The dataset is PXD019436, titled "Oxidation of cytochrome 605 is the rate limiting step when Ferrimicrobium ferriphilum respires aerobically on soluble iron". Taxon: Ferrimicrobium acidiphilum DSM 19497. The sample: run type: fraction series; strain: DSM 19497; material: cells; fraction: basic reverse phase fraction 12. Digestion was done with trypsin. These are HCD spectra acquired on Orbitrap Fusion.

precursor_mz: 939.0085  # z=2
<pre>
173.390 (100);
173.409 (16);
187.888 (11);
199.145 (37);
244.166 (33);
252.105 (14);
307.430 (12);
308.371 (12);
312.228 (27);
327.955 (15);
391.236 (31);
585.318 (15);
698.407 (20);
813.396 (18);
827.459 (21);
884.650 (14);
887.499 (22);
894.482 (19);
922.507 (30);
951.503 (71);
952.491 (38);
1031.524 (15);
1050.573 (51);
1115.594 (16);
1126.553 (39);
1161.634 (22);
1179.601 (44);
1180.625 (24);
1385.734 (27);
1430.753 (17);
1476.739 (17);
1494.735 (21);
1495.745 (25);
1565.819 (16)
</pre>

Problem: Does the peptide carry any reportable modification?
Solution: Yes. What should be reported: oxidation on M13.

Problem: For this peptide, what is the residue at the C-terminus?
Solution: Lysine [K].

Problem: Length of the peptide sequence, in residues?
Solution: 18 amino acid residues.

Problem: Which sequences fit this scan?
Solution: {"VVLASDLEVGGVM(+15.99)TVFPK": "almost certain, 99%"}

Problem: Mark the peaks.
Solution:
y2	244.166
y3	391.236
y8	894.482
y9	951.503
y10	1050.573
y11	1179.601
y14	1494.735
y15	1565.819
b2	199.145
b3	312.228
b6	585.318
b7	698.407
b8	827.459
y9-CH4SO	887.499
y14-CH4SO	1430.753
y14-H2O	1476.739
y14 13C	1495.745

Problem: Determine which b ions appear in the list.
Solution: b2, b3, b6, b7 and b8.

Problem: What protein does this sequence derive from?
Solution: Cytochrome bc1 complex Rieske iron-sulfur subunit (aioB, A0A0D8FXA0), residues 162 to 179.